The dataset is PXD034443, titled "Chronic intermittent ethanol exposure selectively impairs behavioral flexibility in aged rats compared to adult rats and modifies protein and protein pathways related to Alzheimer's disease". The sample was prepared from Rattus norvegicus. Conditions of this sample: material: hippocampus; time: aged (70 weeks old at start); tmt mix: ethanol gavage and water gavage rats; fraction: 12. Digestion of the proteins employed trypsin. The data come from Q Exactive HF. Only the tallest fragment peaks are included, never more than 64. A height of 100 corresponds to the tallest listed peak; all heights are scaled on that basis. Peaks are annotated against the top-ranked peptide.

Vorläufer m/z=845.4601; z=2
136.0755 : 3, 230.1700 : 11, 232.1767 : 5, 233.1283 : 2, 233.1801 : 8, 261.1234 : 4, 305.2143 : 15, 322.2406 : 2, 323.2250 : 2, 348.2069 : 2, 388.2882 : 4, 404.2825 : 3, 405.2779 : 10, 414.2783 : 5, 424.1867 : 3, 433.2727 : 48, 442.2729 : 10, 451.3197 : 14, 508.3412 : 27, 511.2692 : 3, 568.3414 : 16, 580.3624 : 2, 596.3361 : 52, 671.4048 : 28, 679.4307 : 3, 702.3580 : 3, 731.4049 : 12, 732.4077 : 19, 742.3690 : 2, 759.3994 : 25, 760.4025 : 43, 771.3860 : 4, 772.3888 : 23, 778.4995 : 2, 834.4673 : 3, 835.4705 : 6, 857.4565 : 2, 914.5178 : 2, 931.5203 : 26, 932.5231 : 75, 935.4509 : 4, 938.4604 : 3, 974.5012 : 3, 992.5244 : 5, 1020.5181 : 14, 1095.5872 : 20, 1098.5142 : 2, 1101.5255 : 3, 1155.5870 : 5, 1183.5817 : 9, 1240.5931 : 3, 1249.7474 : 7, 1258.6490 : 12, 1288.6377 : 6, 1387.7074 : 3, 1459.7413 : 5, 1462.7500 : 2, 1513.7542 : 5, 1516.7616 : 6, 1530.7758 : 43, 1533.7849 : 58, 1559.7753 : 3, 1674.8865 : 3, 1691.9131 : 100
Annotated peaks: immonium Y at 136.0755 | cleaved tag at 305.2143 | a1+ at 405.2779 | int YYP at 424.1867 | b1+ at 433.2727 | y1+ at 451.3197 | y2+ at 508.3412 | a2+ at 568.3414 | b2+ at 596.3361 | y3+ at 671.4048 | a3+ at 731.4049 | b3-NH3+ at 742.3690 | b3+ at 759.3994 | y4+ at 834.4673 | y5+ at 931.5203
Top candidate: [TMTpro]-QYYPYYGK[TMTpro] (99%)
Molecular formula: C70[13C]14H118N12[15N]4O20
Intensity explained: 33%
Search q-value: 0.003
Precursor neutral mass: 1688.906 Da